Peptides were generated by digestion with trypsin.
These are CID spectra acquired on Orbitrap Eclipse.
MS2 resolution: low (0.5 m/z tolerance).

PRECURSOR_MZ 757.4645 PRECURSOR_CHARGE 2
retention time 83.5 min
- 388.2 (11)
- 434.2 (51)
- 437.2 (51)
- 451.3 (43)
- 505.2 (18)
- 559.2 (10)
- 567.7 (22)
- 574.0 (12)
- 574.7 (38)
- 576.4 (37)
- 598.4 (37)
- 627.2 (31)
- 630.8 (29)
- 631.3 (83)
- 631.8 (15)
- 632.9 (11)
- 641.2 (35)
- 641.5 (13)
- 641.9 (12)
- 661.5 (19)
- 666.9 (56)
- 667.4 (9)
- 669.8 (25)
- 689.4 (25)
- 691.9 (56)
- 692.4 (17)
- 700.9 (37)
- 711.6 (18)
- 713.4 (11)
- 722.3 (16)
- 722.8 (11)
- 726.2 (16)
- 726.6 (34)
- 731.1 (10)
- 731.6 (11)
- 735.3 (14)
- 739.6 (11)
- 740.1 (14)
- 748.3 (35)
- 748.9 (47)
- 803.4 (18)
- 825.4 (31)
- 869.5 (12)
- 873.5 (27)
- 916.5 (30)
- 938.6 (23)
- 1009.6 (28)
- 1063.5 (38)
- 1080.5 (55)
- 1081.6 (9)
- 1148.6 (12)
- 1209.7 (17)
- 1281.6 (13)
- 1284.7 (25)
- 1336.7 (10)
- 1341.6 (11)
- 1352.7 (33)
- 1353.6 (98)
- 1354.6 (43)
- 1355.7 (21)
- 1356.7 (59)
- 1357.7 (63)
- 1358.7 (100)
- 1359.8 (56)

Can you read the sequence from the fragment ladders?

The uncharged mass of the precursor at m/z 757.4645 (2+) is 1512.914 Da.

The y ions, taken from the C-terminus, build up from water plus a proton (19.018):
y1 451.3: +432.3 = K(+304.21)
y2 598.4: +147.1 = F
y3 711.6: +113.2 = L/I
y4 825.4: +113.8 = N
y5 938.6: +113.2 = L/I
y6 1009.6: +71.0 = A
y7 1080.5: +70.9 = A
From the last y ion up to MH+: 433.4 = E with the terminal +304.21

The b series goes from the N-terminus, and its starting value is a proton (1.007):
b1 434.2: +433.2 = E with the terminal +304.21
b2 505.2: +71.0 = A
b3 576.4: +71.2 = A
b4 689.4: +113.0 = L/I
b5 803.4: +114.0 = N
b6 916.5: +113.1 = L/I
b7 1063.5: +147.0 = F
The gap from the last b ion to the whole peptide (MH+, less water) is 432.4, which corresponds to K(+304.21)

The matching peptide is [+304.2071]-EAALNLFK[+304.2071]; 1512.916 Da is its calculated mass. The ladders do not distinguish L from I.

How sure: 0.99
Fragment matches:
ion	m/z
y7	1080.5
b1	434.2
y1	451.3
b7	1063.5
y2	598.4
b3	576.4
precursor-H2O²⁺	748.3
y4	825.4
b6	916.5
y6	1009.6
b4	689.4
y5	938.6
b5	803.4
b2	505.2
y3	711.6
y7+i	1081.6